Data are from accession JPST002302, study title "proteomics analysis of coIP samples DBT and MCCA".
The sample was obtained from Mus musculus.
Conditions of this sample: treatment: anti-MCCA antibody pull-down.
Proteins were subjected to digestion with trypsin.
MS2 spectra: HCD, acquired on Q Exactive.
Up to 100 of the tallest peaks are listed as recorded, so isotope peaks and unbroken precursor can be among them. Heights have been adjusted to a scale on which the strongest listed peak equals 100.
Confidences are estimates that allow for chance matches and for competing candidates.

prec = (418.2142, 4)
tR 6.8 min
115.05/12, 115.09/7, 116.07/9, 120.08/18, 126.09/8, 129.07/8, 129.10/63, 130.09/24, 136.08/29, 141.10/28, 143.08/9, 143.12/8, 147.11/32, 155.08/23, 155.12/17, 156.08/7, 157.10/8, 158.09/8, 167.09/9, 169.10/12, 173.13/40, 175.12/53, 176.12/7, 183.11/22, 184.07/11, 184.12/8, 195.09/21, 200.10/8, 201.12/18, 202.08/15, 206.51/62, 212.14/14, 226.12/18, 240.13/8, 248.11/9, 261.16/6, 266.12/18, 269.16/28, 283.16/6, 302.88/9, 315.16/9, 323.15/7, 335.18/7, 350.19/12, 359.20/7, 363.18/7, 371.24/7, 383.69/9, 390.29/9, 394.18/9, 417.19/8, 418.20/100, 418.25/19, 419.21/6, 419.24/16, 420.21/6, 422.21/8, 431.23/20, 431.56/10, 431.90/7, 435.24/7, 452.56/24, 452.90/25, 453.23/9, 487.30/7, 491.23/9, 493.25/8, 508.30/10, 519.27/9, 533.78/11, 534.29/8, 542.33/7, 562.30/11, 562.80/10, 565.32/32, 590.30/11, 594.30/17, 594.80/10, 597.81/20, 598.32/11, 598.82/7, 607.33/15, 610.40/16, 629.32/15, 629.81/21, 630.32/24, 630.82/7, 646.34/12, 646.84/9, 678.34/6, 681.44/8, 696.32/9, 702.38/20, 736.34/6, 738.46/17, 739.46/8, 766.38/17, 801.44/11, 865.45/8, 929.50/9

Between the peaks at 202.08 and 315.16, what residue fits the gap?
Subtraction gives 113.08, which matches the residue mass of leucine or isoleucine (L/I) (113.08).

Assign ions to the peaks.
ion	m/z
y1	175.12
y5-CH4SO	565.32
y12(3+) isotope	452.90
y11(2+) isotope	630.32
y12(3+)	452.56
y11(2+)	629.81
y11-CH4SO(2+)	597.81
y6-CH4SO	702.38
y10(2+)	594.30
y6	766.38
y5	629.32
b3	202.08
y12-CH4SO(2+)	646.34
b2	115.05
b3-H2O	184.07
y10-CH4SO(2+)	562.30
y7-CH4SO	801.44
y11-CH4SO(2+) isotope	598.32
y10-CH4SO(2+) isotope	562.80
y4-CH4SO	508.30
y10(2+) isotope	594.80
y12-CH4SO(2+) isotope	646.84
y8-CH4SO	929.50
y6(2+)	383.69
y12(3+) 2nd isotope	453.23
y14(3+)	519.27
b4	315.16
y1-NH3	158.09
y7	865.45
y11-CH4SO(2+) 2nd isotope	598.82
y3-CH4SO	371.24
y11(2+) 2nd isotope	630.82
y1 isotope	176.12
y3	435.24
y11(3+)	420.21
y12(2+)	678.34

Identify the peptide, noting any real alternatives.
{"GGSLPAGHQVHGHM[+15.9949]LR": 0.99}

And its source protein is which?
Basement membrane-specific heparan sulfate proteoglycan core protein (Hspg2, Q05793), residues 2186 to 2201.